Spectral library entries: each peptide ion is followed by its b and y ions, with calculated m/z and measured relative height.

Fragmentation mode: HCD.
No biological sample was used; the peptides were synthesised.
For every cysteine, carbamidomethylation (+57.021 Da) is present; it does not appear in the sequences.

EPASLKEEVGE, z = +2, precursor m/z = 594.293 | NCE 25
(148.060 3071) (y1)
(205.082 9999) (y2)
(227.103 188) (b2)
(298.140 83) (b3)
(304.150 1207) (y3)
(385.172 64) (b4)
(402.211 23) (y7²⁺)
(433.193 104) (y4)
(445.727 85) (y8²⁺)
(481.245 319) (y9²⁺)
(492.256 89) (b9²⁺)
(498.256 107) (b5)
(520.767 131) (b10²⁺)
(529.772 796) (y10²⁺)
(562.235 139) (y5)
(626.351 50) (b6)
(690.330 1914) (y6)
(803.415 903) (y7)
(884.436 162) (b8)
(890.447 782) (y8)
(961.484 602) (y9)
(983.504 303) (b9)
(1040.526 147) (b10)
(1058.536 21) (y10)

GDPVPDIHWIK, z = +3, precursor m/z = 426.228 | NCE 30
(147.113 1476) (y1)
(173.056 2671) (b2)
(260.197 499) (y2)
(270.108 126) (b3)
(292.171 531) (y4²⁺)
(348.713 1788) (y5²⁺)
(406.227 214) (y6²⁺)
(446.276 1372) (y3)
(454.753 9999) (y7²⁺)
(504.287 538) (y8²⁺)
(583.335 1598) (y4)
(696.419 1698) (y5)
(811.446 1844) (y6)
(908.499 5605) (y7)

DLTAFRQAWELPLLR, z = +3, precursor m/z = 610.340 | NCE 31
(175.119 753) (y1)
(229.118 1631) (b2)
(249.674 1001) (y4²⁺)
(288.203 152) (y2)
(306.216 133) (y5²⁺)
(330.166 433) (b3)
(401.203 92) (b4)
(401.287 326) (y3)
(452.238 115) (b8²⁺)
(498.340 4528) (y4)
(545.277 104) (b9²⁺)
(548.271 79) (b5)
(611.424 1771) (y5)
(641.375 541) (y10²⁺)
(704.373 127) (b6)
(714.909 2419) (y11²⁺)
(740.466 1744) (y6)
(750.428 4091) (y12²⁺)
(800.952 9999) (y13²⁺)
(832.431 242) (b7)
(903.468 901) (b8)
(926.546 659) (y7)
(997.583 202) (y8)
(1089.548 429) (b9)
(1125.641 165) (y9)
(1218.590 893) (b10)
(1331.674 118) (b11)

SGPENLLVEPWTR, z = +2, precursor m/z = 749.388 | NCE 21
(175.119 548) (y1)
(242.114 257) (b3)
(276.167 478) (y2)
(371.156 1095) (b4)
(462.246 193) (y3)
(485.199 1120) (b5)
(559.299 8544) (y4)
(598.283 3525) (b6)
(677.362 4348) (y11²⁺)
(688.341 9999) (y5)
(705.872 357) (y12²⁺)
(711.367 2678) (b7)
(787.410 8798) (y6)
(810.436 3200) (b8)
(900.494 8876) (y7)
(939.478 2176) (b9)
(1013.578 1803) (y8)
(1036.531 58) (b10)
(1127.621 1263) (y9)
(1222.610 123) (b11)
(1256.663 321) (y10)
(1323.658 131) (b12)
(1353.716 37) (y11)

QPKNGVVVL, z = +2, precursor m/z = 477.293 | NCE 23
(132.102 5039) (y1)
(231.170 9999) (y2)
(312.677 244) (b6²⁺)
(330.239 689) (y3)
(362.211 2120) (b7²⁺)
(624.346 1134) (b6)
(723.415 6591) (b7)
(822.483 1587) (b8)
(825.519 175) (y8)

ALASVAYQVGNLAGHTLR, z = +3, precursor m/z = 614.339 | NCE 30
(175.119 1523) (y1)
(185.128 9999) (b2)
(256.166 2678) (b3)
(288.203 515) (y2)
(292.169 366) (y5²⁺)
(343.198 1127) (b4)
(389.251 484) (y3)
(442.266 1014) (b5)
(469.762 1276) (y9²⁺)
(519.296 1627) (y10²⁺)
(526.310 1161) (y4)
(583.325 5146) (y11²⁺)
(583.331 5146) (y5)
(654.368 3188) (y6)
(664.857 4772) (y12²⁺)
(700.376 7367) (y13²⁺)
(749.910 1969) (y14²⁺)
(767.452 1053) (y7)
(793.426 3903) (y15²⁺)
(804.425 638) (b8)
(828.944 6074) (y16²⁺)
(881.495 1481) (y8)
(938.517 6889) (y9)
(1037.585 3830) (y10)
(1165.644 1819) (y11)
(1328.707 724) (y12)
(1399.744 479) (y13)

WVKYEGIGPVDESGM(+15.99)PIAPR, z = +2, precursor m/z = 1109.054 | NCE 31
(175.119 449) (y1)
(272.172 5507) (y2)
(286.155 4560) (b2)
(343.209 3464) (y3)
(414.250 2507) (b3)
(553.346 5629) (y5)
(577.313 6464) (b4)
(700.381 513) (y6)
(706.356 5449) (b5)
(757.403 1276) (y7)
(763.377 2215) (b6)
(844.435 1824) (y8)
(876.461 6176) (b7)
(933.483 2683) (b8)
(966.480 6591) (y18²⁺)
(973.472 3823) (b18²⁺)
(973.477 3823) (y9)
(1016.014 449) (y19²⁺)
(1030.536 911) (b9)
(1088.504 1874) (y10)
(1129.604 409) (b10)
(1244.631 1034) (b11)
(1284.625 4162) (y12)
(1341.647 9999) (y13)
(1454.731 380) (y14)
(1511.752 3408) (y15)
(1640.795 1255) (y16)
(1803.858 1034) (y17)

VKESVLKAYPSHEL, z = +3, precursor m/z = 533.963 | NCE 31
(132.102 442) (y1)
(228.171 1963) (b2)
(261.145 291) (y2)
(291.648 812) (y5²⁺)
(357.213 956) (b3)
(373.179 588) (y6²⁺)
(392.750 241) (b7²⁺)
(428.269 851) (b8²⁺)
(444.245 498) (b4)
(472.745 1163) (y8²⁺)
(485.235 461) (y4)
(509.800 904) (b9²⁺)
(529.287 762) (y9²⁺)
(543.314 933) (b5)
(578.822 291) (y10²⁺)
(582.288 7558) (y5)
(601.843 838) (b11²⁺)
(622.338 2372) (y11²⁺)
(656.398 1811) (b6)
(670.372 854) (b12²⁺)
(686.859 9999) (y12²⁺)
(734.893 304) (b13²⁺)
(745.352 2546) (y6)
(750.906 4575) (y13²⁺)
(784.493 659) (b7)
(816.389 2817) (y7)
(855.530 425) (b8)
(944.484 1206) (y8)
(1018.593 246) (b9)
(1057.568 434) (y9)

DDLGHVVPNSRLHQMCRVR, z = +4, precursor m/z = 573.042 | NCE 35
(175.119 3474) (y1)
(215.648 128) (y3²⁺)
(231.061 3596) (b2)
(274.187 394) (y2)
(295.663 119) (y4²⁺)
(344.145 683) (b3)
(361.183 169) (y5²⁺)
(367.192 108) (y8³⁺)
(401.167 308) (b4)
(419.226 66) (y9³⁺)
(425.213 395) (y6²⁺)
(430.288 75) (y3)
(448.236 330) (y10³⁺)
(480.916 157) (b13³⁺)
(486.251 186) (y11³⁺)
(493.742 522) (y7²⁺)
(518.602 9999) (y12³⁺)
(523.602 131) (b14³⁺)
(538.226 1626) (b5)
(550.284 840) (y8²⁺)
(551.624 9579) (y13³⁺)
(584.647 8539) (y14³⁺)
(590.319 298) (y4)
(595.799 116) (b11²⁺)
(628.335 155) (y9²⁺)
(630.333 2712) (y15³⁺)
(637.294 683) (b6)
(649.341 4394) (y16³⁺)
(671.851 171) (y10²⁺)
(672.660 124) (b17³⁺)
(687.035 476) (y17³⁺)
(720.871 463) (b13²⁺)
(721.360 433) (y5)
(725.378 162) (y18³⁺)
(728.872 183) (y11²⁺)
(736.362 380) (b7)
(777.399 4033) (y12²⁺)
(826.933 1514) (y13²⁺)
(876.467 1088) (y14²⁺)

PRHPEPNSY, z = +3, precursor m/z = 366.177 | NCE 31
(182.081 5029) (y1)
(196.114 500) (b3²⁺)
(244.640 532) (b4²⁺)
(254.161 4892) (b2)
(269.113 997) (y2)
(309.161 4892) (b5²⁺)
(357.688 2153) (b6²⁺)
(391.220 6684) (b3)
(414.709 1460) (b7²⁺)
(488.273 146) (b4)
(617.315 9999) (b5)
(828.411 320) (b7)

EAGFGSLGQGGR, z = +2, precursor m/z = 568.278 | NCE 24
(175.119 162) (y1)
(201.087 1119) (b2)
(232.140 363) (y2)
(258.108 1211) (b3)
(289.162 2206) (y3)
(294.167 100) (y6²⁺)
(337.683 68) (y7²⁺)
(366.193 371) (y8²⁺)
(405.177 899) (b4)
(417.220 961) (y4)
(439.728 1053) (y9²⁺)
(462.198 283) (b5)
(468.238 2264) (y10²⁺)
(474.242 7040) (y5)
(503.757 607) (y11²⁺)
(549.230 222) (b6)
(587.326 3344) (y6)
(662.314 384) (b7)
(674.358 2893) (y7)
(719.336 82) (b8)
(731.379 9999) (y8)
(847.394 150) (b9)
(878.448 1037) (y9)
(904.416 35) (b10)
(935.469 2497) (y10)
(1006.506 77) (y11)

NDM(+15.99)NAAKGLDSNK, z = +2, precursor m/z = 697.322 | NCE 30
(147.113 3051) (y1)
(230.077 2335) (b2)
(261.156 1915) (y2)
(348.188 7485) (y3)
(377.113 3122) (b3)
(463.215 2317) (y4)
(582.788 9999) (y11²⁺)
(633.320 2824) (y6)
(640.301 2259) (y12²⁺)
(761.415 3418) (y7)
(832.452 3801) (y8)
(1017.532 2325) (y10)
(1046.457 2335) (b10)

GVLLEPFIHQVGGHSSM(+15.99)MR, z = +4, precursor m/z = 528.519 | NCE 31
(157.097 3449) (b2)
(175.119 1498) (y1)
(227.101 631) (y3²⁺)
(270.181 2929) (b3)
(382.663 332) (y6²⁺)
(383.265 343) (b4)
(411.173 296) (y7²⁺)
(414.854 775) (y11³⁺)
(439.684 636) (y8²⁺)
(453.195 349) (y3)
(489.218 364) (y9²⁺)
(501.571 360) (y13³⁺)
(533.922 9999) (y14³⁺)
(540.227 716) (y4)
(553.247 543) (y10²⁺)
(621.777 4758) (y11²⁺)
(627.259 1360) (y5)
(646.318 527) (b18³⁺)
(678.319 1902) (y12²⁺)
(742.904 2308) (b14²⁺)
(751.853 967) (y13²⁺)
(800.380 5458) (y14²⁺)
(864.901 448) (y15²⁺)
(878.361 1177) (y8)
(977.429 997) (y9)
(1105.488 539) (y10)
(1242.547 353) (y11)

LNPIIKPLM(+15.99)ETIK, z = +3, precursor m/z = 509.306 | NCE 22
(147.113 58) (y1)
(228.134 2339) (b2)
(325.187 31) (b3)
(424.233 45) (y7²⁺)
(438.271 34) (b4)
(488.281 117) (y8²⁺)
(601.365 184) (y10²⁺)
(649.891 9999) (y11²⁺)
(706.913 288) (y12²⁺)
(847.459 202) (y7)
(975.554 41) (y8)
(1088.638 35) (y9)